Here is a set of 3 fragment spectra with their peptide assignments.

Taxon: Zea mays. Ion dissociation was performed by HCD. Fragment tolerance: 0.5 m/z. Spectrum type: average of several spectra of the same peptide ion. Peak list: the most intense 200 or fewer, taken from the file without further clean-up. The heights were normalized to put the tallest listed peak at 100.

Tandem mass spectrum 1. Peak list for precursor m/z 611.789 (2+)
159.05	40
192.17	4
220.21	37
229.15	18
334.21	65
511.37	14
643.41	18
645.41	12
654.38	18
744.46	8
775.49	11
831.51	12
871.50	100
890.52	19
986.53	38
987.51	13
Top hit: VHDPMFYWK, probability 99%
Elemental formula: C60H79N13O13S | Cleavages seen: 4 of 8 | Residues the ladder does not order: V1-H2, P4-M5, F6-Y7, W8-K9
Annotation:
871.50  y6
334.21  b3-H2O
159.05  Imm-W
986.53  y7
890.52  b7
643.41  y4
987.51  y7 isotope

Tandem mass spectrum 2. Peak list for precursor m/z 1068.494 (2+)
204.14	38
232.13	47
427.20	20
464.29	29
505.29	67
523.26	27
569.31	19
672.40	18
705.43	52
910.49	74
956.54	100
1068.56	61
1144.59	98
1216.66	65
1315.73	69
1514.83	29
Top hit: SSGMTTGTVVAYALEYNDEK, probability 90%
Elemental formula: C91H142N22O35S | Cleavages seen: 6 of 19 | Residues the ladder does not order: S1-G3, M4-T5, T6-G7, T8-A11, Y12-A13, L14-Y16, N17-K20
Annotation:
1144.59  y9
910.49  y7
505.29  y4
705.43  b8-H2O
232.13  b3
204.14  a3
464.29  b5
1514.83  y13

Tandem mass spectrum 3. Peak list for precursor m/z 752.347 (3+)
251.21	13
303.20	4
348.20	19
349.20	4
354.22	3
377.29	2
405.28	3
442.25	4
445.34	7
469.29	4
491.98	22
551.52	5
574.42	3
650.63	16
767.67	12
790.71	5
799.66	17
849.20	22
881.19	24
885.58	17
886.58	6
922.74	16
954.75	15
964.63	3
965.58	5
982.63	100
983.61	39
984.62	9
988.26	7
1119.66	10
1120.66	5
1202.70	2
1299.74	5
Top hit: SEMFYFSPM[Oxidation]HPPLTEAAQR, probability 98%
Elemental formula: C101H147N25O30S2 | Cleavages seen: 9 of 18 | Residues the ladder does not order: S1-M3, F6-M9, P12-T14, Q18-R19
Annotation:
982.63  y9
983.61  y9 isotope
881.19  y15++
491.98  y9++
348.20  b3
799.66  y14++
885.58  y8
954.75  y16++
1119.66  y10
445.34  y4
886.58  y8 isotope
551.52  y10-H2O++
965.58  y9-NH3
1120.66  y10 isotope
303.20  y2
964.63  y9-H2O
574.42  y5